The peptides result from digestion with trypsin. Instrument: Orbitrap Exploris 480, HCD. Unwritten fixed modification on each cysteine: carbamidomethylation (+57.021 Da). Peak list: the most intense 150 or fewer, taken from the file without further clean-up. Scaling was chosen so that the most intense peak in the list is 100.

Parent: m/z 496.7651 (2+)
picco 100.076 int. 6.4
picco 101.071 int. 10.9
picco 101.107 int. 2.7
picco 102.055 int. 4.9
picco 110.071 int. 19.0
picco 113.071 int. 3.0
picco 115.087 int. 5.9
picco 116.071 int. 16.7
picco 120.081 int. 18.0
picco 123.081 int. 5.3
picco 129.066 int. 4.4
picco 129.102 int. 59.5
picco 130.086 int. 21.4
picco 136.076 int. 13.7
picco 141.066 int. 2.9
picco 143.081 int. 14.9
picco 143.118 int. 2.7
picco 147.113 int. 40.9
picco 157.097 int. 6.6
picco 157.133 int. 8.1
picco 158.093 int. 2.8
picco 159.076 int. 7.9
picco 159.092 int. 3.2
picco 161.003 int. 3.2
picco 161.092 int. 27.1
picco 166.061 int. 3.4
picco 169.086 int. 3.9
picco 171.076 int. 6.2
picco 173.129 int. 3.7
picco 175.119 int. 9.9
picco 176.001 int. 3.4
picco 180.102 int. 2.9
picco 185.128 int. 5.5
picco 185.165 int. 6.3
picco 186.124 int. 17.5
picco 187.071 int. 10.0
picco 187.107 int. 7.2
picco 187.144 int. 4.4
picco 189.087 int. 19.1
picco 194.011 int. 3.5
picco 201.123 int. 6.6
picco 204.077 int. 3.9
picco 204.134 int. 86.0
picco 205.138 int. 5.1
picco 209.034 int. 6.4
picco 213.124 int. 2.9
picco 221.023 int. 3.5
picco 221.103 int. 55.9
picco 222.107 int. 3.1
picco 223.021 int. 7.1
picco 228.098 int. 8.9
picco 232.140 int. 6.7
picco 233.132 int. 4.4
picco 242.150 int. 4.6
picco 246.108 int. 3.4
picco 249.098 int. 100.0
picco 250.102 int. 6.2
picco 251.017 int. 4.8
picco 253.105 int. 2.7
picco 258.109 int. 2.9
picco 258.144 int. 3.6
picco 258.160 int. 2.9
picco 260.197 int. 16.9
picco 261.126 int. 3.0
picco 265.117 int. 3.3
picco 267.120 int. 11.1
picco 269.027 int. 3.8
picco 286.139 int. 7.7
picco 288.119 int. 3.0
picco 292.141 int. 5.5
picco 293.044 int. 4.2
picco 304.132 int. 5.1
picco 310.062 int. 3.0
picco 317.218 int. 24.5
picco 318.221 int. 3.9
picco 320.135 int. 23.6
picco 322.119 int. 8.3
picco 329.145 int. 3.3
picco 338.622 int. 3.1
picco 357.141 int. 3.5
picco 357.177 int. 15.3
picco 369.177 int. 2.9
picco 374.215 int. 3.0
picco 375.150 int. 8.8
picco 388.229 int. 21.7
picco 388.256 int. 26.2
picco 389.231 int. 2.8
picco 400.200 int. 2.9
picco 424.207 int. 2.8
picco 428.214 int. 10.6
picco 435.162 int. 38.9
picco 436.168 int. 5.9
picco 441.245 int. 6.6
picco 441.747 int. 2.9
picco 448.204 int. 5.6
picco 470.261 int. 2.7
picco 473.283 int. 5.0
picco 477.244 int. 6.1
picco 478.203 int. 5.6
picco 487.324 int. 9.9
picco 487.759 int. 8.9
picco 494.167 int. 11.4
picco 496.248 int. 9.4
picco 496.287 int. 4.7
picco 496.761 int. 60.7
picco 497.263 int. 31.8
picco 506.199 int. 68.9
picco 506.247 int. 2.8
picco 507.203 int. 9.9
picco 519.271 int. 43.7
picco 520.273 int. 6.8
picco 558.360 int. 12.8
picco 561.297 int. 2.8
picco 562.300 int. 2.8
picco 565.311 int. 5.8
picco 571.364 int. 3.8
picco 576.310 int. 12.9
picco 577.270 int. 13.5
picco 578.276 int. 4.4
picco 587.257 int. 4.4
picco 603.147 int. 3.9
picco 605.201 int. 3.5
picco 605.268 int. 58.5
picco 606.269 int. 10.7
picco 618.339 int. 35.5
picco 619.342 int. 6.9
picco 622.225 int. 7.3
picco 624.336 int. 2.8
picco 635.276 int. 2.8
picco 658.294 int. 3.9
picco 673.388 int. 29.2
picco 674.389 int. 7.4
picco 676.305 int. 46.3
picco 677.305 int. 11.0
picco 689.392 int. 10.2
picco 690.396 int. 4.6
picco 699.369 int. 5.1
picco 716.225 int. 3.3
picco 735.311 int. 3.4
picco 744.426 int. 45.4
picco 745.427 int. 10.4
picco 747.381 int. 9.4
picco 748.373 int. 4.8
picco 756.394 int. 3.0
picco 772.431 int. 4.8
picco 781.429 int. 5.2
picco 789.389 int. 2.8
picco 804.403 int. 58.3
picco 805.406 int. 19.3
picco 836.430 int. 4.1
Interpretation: [Gln->pyro-Glu]-QHADAVAIGK
Reliability: fairly high
Molecular formula: C43H69N13O14; Precursor mass error: +7.0 ppm; Species: Streptomyces albidoflavus; Neutral mass: 991.516 Da; Residues the ladder does not order: none
Annotated peaks: 101.07 (Q immonium), 101.11 (K immonium), 110.07 (H immonium), 129.10 (y1-H2O), 130.09 (y1-NH3), 147.11 (y1), 157.13 (AI-CO internal), 159.08 (AD-CO internal), 185.13 (AI internal), 186.12 (y2-H2O), 187.07 (AD internal), 187.11 (y2-NH3), 204.13 (y2), 205.14 (y2+i), 221.10 (a2), 222.11 (a2+i), 242.15 (AVA internal), 249.10 (b2), 250.10 (b2+i), 258.11 (ADA internal), 286.14 (DAV internal), 292.14 (a3), 317.22 (y3), 318.22 (y3+i), 320.14 (b3), 357.18 (ADAV internal), 388.26 (y4), 435.16 (b4), 436.17 (b4+i), 441.25 (y9²⁺), 441.75 (y9²⁺+i), 478.20 (a5), 487.32 (y5), 487.76 (parent-H2O²⁺), 496.76 (parent²⁺), 497.26 (parent²⁺+i), 506.20 (b5), 507.20 (b5+i), 558.36 (y6), 577.27 (a6), 578.28 (a6+i), 587.26 (b6-H2O), 605.27 (b6), 606.27 (b6+i), 658.29 (b7-H2O), 673.39 (y7), 674.39 (y7+i), 676.31 (b7), 677.31 (b7+i), 744.43 (y8), 745.43 (y8+i), 789.39 (b8)